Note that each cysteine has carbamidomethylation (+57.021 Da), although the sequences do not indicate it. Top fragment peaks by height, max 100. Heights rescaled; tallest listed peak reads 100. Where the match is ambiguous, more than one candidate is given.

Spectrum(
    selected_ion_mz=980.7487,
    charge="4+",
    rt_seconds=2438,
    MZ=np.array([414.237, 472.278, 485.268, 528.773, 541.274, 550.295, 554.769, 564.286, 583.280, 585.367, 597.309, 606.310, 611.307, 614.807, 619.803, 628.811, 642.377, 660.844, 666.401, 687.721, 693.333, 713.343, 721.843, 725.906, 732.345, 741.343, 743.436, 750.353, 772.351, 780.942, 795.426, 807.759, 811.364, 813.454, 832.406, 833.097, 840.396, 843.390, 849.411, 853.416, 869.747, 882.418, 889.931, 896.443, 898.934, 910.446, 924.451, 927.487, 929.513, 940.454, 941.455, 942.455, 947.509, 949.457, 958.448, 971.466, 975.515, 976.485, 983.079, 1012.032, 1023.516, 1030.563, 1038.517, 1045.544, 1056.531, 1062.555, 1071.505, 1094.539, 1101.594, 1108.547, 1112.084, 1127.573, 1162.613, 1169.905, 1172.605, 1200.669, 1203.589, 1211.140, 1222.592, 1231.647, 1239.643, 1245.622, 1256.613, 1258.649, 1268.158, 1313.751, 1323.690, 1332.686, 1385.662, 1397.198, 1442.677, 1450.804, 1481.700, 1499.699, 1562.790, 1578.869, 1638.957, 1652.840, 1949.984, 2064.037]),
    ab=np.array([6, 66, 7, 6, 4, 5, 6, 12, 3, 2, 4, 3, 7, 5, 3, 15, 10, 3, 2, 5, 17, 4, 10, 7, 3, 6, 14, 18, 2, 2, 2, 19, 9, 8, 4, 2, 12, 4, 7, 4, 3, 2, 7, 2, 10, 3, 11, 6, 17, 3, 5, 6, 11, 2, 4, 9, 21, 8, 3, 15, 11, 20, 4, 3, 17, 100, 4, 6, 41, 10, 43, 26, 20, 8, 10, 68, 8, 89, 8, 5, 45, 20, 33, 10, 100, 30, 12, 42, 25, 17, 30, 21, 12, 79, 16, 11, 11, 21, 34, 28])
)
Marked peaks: y4 = 472.28, y5 = 585.37, y6 = 642.38, y7 = 743.44, y8 = 929.51, y9 = 1030.56, y10 = 1101.59, y11 = 1200.67, y12 = 1313.75, y13 = 1450.80, y13++ = 725.91, y14 = 1578.87, y17++ = 947.51, y18++ = 1012.03, y19++ = 1062.56, y20++ = 1112.08, y21++ = 1162.61, y22++ = 1211.14, y22+++ = 807.76, y23++ = 1239.64, y24++ = 1268.16, y25++ = 1332.69, y26++ = 1397.20, y35+++ = 1245.62, b4 = 414.24, b5 = 485.27, b8 = 813.45, b9 = 927.49, b10 = 1056.53, b10++ = 528.77, b11 = 1127.57, b11++ = 564.29, b12 = 1256.61, b12++ = 628.81, b13 = 1385.66, b13++ = 693.33, b14 = 1442.68, b14++ = 721.84, b15 = 1499.70, b15++ = 750.35, b17++ = 849.41, b18++ = 898.93, b19++ = 949.46, b25+++ = 869.75, b27+++ = 940.45, y14-H2O++ = 780.94, y25-H2O++ = 1323.69, b7-H2O = 666.40, b8-H2O = 795.43, b10-H2O = 1038.52, b12-H2O++ = 619.80, b15-H2O = 1481.70, b15-H2O++ = 741.34, b17-H2O++ = 840.40, b18-H2O++ = 889.93, precursor-NH3++++ = 976.49
First choice: GKEVAKAENEAEEGGPTVTESDIQHIVATWTGIPVEK, probability 99%
Modified residues: none
Calculated monoisotopic mass: 3918.9487 Da
Explained intensity: 79%
Bond coverage: 27 of 36
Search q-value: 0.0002
Measured neutral mass: 3918.966 Da
Order not shown by the fragments: G1-K2, E3-V4, K6-E8, S21-I23, P34-K37

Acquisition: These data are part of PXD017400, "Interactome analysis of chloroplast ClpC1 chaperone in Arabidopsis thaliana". Sampled organism(s): Arabidopsis thaliana. The sample: material: rosette leaf, StrepTactin affinity eluate. Proteins were cut into peptides with trypsin. Instrument used: Q Exactive.